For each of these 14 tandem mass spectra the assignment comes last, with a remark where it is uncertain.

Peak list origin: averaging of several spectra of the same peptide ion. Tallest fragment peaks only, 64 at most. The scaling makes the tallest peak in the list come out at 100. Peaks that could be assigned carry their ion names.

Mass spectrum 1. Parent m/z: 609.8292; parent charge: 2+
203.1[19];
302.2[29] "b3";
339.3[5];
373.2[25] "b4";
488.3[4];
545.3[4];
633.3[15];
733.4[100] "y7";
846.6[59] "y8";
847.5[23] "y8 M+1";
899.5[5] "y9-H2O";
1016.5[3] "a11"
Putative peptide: AVMALTALASDR
Match confidence: probable, 90%
Modifications: none
Formula: C51H91N15O17S
Calculated mass: 1217.6438 Da
Matched intensity: 83%

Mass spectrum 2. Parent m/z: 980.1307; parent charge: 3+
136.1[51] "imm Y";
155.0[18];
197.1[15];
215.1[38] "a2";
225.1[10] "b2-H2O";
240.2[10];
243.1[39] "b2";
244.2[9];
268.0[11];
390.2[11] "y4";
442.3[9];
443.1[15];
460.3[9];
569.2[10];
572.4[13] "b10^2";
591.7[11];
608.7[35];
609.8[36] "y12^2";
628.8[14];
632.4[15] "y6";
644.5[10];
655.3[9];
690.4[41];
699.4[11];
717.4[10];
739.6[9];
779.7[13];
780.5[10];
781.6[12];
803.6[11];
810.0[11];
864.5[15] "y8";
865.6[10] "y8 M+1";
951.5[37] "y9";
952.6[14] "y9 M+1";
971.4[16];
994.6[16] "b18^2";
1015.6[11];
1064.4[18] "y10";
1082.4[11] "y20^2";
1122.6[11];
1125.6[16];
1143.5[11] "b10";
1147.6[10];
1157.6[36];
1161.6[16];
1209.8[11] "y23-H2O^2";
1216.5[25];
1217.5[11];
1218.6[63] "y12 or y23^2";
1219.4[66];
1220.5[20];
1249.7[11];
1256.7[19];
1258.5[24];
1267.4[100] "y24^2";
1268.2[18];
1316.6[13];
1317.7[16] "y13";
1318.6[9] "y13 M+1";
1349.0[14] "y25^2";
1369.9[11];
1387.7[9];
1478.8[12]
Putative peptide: EIYPN[Deamidated]GTETHTYVDVPGLSTMLEGASR
Match confidence: probable, 90%
Modifications: deamidation on N5
Formula: C127H196N32O46S
Calculated mass: 2937.3702 Da
Matched intensity: 46%

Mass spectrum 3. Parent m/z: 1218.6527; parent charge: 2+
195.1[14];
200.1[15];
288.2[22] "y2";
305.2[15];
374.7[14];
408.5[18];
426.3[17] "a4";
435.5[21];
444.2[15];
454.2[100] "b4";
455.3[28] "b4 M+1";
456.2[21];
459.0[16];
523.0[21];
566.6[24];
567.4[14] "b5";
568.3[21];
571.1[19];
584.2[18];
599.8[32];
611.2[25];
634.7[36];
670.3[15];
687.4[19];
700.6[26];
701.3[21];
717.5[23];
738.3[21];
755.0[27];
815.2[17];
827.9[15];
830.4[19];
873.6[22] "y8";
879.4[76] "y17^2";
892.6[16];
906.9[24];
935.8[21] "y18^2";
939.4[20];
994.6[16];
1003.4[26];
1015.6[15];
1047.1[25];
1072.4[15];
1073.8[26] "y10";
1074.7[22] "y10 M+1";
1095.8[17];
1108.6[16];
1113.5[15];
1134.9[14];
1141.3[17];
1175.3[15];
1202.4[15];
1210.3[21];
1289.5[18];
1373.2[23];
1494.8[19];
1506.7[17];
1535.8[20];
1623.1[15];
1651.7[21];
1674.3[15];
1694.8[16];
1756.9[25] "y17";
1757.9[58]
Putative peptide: Q[Gln->pyro-Glu]QTLLLPESAADITVQGDATLLR
Match confidence: probable, 90%
Modifications: cyclisation to pyroglutamate on Q1
Formula: C106H178N28O37
Calculated mass: 2435.2908 Da
Matched intensity: 26%

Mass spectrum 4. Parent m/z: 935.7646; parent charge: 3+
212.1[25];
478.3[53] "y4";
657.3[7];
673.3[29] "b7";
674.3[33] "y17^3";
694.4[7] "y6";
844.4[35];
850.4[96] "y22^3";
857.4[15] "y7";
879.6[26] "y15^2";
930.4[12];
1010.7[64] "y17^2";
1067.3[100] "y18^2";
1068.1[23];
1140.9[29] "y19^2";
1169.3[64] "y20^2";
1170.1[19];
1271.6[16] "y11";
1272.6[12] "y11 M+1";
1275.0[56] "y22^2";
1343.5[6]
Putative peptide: AADPNGFLVYFSDHGEEVYDTPPHK
Match confidence: probable, 90%
Modifications: none
Formula: C128H177N31O41
Calculated mass: 2804.2718 Da
Matched intensity: 83%

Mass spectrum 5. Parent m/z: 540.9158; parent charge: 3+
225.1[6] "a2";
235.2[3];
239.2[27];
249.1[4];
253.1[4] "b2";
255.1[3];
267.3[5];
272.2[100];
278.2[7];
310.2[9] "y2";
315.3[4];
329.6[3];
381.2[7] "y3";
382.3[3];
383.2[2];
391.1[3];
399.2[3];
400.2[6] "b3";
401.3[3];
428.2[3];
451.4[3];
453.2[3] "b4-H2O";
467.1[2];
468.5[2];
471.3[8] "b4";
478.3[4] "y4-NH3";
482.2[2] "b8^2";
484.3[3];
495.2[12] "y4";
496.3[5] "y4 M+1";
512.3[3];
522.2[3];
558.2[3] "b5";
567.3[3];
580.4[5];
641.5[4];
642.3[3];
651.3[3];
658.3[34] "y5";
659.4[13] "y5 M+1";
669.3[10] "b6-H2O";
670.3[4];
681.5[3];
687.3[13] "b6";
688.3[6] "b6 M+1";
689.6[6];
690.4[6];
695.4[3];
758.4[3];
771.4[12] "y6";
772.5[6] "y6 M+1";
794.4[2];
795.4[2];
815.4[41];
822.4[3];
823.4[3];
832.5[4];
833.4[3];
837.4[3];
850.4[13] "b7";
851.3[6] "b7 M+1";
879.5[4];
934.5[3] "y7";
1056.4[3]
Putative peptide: N[Deamidated]HFASEYIYNAYK
Match confidence: confident, 99%
Modifications: deamidation on N1
Formula: C76H101N17O23
Calculated mass: 1619.7256 Da
Matched intensity: 38%

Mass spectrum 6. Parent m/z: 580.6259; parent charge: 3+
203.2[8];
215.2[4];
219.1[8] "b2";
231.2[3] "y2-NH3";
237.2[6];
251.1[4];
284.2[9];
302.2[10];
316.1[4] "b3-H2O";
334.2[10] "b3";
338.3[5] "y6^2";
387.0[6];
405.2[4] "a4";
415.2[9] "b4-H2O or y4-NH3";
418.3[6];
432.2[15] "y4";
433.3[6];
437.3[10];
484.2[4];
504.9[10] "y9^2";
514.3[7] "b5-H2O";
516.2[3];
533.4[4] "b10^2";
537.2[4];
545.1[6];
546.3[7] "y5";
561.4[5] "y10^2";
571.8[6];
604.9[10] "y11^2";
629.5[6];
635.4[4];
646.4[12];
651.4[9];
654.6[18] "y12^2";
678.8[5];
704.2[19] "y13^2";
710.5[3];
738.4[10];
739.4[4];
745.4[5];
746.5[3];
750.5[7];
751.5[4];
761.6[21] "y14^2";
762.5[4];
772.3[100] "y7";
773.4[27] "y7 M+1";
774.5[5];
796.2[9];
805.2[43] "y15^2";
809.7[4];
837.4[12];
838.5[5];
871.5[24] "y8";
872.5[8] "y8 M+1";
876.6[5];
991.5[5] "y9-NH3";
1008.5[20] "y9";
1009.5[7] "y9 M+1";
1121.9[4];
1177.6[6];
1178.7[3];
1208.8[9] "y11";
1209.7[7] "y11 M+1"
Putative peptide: MSDVVSLHVPENPSTK
Match confidence: confident, 99%
Modifications: none
Formula: C74H122N20O26S
Calculated mass: 1738.8560 Da
Matched intensity: 65%

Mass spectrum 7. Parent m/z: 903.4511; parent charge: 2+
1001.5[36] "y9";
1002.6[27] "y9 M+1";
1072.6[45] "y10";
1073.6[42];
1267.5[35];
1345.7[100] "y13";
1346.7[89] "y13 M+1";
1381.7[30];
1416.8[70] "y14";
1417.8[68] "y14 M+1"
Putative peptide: M[Oxidation]LEAGESALDVVTEAVR
Match confidence: probable, 90%
Modifications: oxidation on M1
Formula: C75H128N20O29S
Calculated mass: 1804.8877 Da
Matched intensity: 80%

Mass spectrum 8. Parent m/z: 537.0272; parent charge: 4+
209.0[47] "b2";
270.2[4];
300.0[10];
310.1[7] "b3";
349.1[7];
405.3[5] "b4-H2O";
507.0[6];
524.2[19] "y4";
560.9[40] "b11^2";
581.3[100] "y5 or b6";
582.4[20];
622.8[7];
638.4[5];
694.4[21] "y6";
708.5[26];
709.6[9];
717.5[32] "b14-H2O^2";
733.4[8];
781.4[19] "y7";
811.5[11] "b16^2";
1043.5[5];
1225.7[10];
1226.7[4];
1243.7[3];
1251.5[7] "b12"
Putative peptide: AHTIGTRPDNGMLSLGVSYR
Match confidence: probable, 90%
Modifications: none
Formula: C91H149N29O29S
Calculated mass: 2144.0797 Da
Matched intensity: 71%

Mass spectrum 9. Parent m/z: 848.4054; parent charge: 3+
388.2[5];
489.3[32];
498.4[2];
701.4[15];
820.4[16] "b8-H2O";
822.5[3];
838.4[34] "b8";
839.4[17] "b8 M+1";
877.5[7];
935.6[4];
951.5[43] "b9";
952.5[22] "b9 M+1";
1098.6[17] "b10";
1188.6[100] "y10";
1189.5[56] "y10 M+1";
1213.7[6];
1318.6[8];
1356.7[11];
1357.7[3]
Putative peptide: LVGHNVSMIFQEPQSC[Carbamidomethyl]LDPSER
Match confidence: possible, 60%

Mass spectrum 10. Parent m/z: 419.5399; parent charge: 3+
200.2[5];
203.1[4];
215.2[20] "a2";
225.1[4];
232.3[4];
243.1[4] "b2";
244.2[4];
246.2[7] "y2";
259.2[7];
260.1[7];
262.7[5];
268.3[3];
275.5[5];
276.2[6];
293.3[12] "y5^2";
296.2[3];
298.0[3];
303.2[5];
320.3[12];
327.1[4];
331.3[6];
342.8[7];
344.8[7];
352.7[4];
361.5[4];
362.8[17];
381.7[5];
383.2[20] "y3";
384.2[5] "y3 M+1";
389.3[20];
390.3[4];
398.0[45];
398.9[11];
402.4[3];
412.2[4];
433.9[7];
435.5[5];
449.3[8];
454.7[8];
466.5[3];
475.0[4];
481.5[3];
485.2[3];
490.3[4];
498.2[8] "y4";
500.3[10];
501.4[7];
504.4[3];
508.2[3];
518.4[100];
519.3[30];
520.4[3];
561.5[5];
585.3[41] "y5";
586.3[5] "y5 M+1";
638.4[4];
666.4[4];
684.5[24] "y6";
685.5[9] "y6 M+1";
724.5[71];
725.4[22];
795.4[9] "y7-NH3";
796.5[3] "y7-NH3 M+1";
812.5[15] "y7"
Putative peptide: ELAMQVSDHAR
Match confidence: confident, 99%
Modifications: none
Formula: C51H85N17O18S
Calculated mass: 1255.5979 Da
Matched intensity: 26%

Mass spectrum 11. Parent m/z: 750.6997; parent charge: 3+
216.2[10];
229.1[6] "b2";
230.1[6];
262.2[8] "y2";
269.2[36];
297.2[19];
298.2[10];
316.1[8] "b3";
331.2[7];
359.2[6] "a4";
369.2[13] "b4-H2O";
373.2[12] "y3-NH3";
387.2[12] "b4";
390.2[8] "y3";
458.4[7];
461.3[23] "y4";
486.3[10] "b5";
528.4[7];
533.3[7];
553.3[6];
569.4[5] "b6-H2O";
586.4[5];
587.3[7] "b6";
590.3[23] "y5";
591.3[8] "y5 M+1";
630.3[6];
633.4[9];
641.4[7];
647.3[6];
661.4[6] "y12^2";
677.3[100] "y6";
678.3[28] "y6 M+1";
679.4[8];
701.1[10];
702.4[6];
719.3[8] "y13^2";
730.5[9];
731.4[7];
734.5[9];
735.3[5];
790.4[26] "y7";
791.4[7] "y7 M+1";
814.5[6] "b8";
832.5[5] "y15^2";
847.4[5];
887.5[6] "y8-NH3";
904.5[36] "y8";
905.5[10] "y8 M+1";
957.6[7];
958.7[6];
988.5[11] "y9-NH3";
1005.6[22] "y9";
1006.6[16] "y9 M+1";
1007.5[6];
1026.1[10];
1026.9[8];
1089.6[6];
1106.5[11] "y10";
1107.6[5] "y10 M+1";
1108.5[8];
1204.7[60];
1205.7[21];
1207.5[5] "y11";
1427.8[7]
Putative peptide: LDSAVTNLN[Deamidated]NTTTNLSEAQSR
Match confidence: possible, 55%
Alternative assignments: LDSAVTN[Deamidated]LNNTTTNLSEAQSR - unlikely, 20%; LDSAVTNLNN[Deamidated]TTTNLSEAQSR - unlikely, 20%
These differ only in where the modification sits.

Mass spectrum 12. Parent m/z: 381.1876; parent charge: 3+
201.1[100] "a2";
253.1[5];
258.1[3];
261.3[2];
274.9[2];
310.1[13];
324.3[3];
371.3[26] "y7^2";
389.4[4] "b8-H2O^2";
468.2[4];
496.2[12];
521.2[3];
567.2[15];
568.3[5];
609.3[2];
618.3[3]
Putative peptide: DIDGHDAASIK
Match confidence: possible, 60%

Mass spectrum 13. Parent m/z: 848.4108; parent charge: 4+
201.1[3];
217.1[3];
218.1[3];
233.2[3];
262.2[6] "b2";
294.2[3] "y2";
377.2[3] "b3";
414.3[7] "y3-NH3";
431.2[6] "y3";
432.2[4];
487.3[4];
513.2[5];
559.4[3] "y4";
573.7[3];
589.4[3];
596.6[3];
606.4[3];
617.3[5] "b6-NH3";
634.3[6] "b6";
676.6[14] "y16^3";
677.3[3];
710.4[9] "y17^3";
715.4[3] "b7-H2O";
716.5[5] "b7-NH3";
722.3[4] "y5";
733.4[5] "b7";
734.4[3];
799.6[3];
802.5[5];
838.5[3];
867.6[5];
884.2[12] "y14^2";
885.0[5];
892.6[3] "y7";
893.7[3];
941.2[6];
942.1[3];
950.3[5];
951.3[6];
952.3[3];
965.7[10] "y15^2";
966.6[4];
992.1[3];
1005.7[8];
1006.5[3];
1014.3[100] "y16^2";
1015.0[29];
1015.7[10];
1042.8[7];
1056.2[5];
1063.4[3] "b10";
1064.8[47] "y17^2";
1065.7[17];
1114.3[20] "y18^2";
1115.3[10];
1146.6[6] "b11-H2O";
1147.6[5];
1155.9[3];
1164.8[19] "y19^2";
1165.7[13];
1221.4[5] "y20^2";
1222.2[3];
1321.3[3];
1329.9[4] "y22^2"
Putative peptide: FNDSGIVGC[Carbamidomethyl]LTVTPYYNRPSQEGLYQHFK
Match confidence: confident, 99%
Modifications: carbamidomethylation on C9
Formula: C153H224N40O46S
Calculated mass: 3389.6139 Da
Matched intensity: 59%

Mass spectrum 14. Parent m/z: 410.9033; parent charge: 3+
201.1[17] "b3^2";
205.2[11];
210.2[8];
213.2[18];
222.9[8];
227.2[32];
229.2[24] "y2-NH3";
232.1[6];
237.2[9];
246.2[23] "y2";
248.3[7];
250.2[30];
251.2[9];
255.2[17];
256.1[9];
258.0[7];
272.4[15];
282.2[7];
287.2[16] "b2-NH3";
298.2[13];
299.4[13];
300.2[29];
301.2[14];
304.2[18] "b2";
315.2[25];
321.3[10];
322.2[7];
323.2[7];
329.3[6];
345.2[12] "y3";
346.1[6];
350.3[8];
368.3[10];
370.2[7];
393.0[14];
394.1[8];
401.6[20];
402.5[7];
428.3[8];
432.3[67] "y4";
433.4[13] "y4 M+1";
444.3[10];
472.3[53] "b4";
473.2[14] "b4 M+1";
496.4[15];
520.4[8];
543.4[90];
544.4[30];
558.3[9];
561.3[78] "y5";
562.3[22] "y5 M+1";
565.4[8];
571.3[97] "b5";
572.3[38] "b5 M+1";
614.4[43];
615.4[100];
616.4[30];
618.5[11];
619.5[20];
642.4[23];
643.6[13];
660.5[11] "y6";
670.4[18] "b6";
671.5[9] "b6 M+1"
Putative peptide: FRPAVVESVAR
Match confidence: confident, 99%
Modifications: none
Formula: C55H91N17O15
Calculated mass: 1229.6881 Da
Matched intensity: 39%

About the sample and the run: The sample was prepared from Escherichia coli. How were the ions fragmented? By HCD. MS2 resolution: low (0.5 m/z tolerance).